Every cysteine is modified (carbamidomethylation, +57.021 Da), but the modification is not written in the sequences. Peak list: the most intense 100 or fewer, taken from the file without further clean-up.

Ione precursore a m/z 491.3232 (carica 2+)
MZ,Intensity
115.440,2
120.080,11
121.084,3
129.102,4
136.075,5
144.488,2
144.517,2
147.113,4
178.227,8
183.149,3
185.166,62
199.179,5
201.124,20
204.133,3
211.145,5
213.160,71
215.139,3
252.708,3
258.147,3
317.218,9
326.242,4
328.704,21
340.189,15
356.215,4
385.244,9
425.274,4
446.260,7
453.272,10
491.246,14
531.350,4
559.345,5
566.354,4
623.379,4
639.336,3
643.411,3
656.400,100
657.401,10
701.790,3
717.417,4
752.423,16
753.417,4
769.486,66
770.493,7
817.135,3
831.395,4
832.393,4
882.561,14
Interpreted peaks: y1-H2O = 129.102, y1 = 147.113, internal LP-CO = 183.149, a2 = 185.166, y2 = 204.133, internal LP = 211.145, b2 = 213.160, y3 = 317.218, b3 = 326.242, y6(2+) = 328.704, internal PLE = 340.189, internal LEI = 356.215, y7(2+) = 385.244, y4 = 446.260, internal LPLE = 453.272, y5 = 559.345, y6 = 656.400, y6 iso1 = 657.401, y7 = 769.486, y7 iso1 = 770.493, y8 = 882.561
Interpretation: VLLPLEIGK
Posterior probability: 99%
Other possibilities: none close
Chemical formula: C47H84N10O12
Error: +4.9 ppm
Cleavages seen: 8 of 8
Specificity: one end was not made by the enzyme
Order taken from the database: none

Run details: Digestion: trypsin. Instrument used: Orbitrap Fusion Lumos. Fragmentation used: HCD.